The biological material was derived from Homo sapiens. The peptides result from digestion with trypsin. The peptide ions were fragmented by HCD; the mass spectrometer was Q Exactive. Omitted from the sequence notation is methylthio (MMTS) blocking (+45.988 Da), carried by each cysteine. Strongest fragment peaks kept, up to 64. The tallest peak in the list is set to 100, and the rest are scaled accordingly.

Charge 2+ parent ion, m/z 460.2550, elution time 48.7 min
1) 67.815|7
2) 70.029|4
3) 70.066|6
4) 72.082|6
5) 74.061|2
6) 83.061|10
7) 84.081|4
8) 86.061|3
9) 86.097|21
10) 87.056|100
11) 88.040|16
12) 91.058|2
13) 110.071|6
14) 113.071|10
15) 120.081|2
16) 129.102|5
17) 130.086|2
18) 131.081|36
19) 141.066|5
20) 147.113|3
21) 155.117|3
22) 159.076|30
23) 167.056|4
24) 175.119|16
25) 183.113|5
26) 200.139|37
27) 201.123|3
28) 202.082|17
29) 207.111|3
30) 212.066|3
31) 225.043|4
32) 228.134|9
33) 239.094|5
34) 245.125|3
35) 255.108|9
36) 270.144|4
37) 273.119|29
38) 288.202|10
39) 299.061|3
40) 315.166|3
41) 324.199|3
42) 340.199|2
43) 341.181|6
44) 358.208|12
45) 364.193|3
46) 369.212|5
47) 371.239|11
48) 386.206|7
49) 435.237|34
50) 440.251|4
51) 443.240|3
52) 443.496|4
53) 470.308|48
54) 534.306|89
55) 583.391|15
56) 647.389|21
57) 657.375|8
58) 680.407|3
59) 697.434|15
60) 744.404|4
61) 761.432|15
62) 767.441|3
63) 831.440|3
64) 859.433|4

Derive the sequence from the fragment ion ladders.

Charge 2+ and m/z 460.2550 put the neutral mass of the precursor at 918.495 Da.

The y-ion series, read from the C-terminus, with a start of 19.018 (water plus a proton):
y1 175.119: +156.101 = R
y2 288.202: +113.083 = L/I
y3 435.237: +147.035 = M(+15.99)
y4 534.306: +99.069 = V
y5 647.389: +113.083 = L/I
y6 761.432: +114.043 = N
From the final y ion to the whole peptide (MH+): 158.07 = a gap (could be A + S, or G + T, in either order)

The b series is read from the N-terminus and starts from a proton (1.007):
b2 159.076: +158.069 = a gap (could be A + S, or G + T, in either order)
b3 273.119: +114.043 = N
b4 386.206: +113.087 = L/I

Together the steps give [gap 158.069]NLVM(+15.99)LR, with each open stretch written as its mass. I and L are not distinguished.

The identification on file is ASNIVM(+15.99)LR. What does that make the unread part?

AS weighs 158.069, for the gap of 158.069.
The whole peptide comes to 918.496 Da, against 918.495 measured.

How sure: 99%
Interpreted peaks:
175.12 → y1
288.20 → y2
435.24 → y3
534.31 → y4
647.39 → y5
324.20 → y5(2+)
761.43 → y6
159.08 → b2
273.12 → b3
386.21 → b4
371.24 → y3-64
470.31 → y4-64
583.39 → y5-64
697.43 → y6-64
744.40 → y6-17
831.44 → y7-17
141.07 → b2-18
255.11 → b3-18
131.08 → a2
245.13 → a3
358.21 → a4
200.14 → internal-NI-28
202.08 → internal-SN
228.13 → internal-NI
315.17 → internal-SNI
72.08 → imm(V)
86.10 → imm(L/I)
87.06 → imm(N)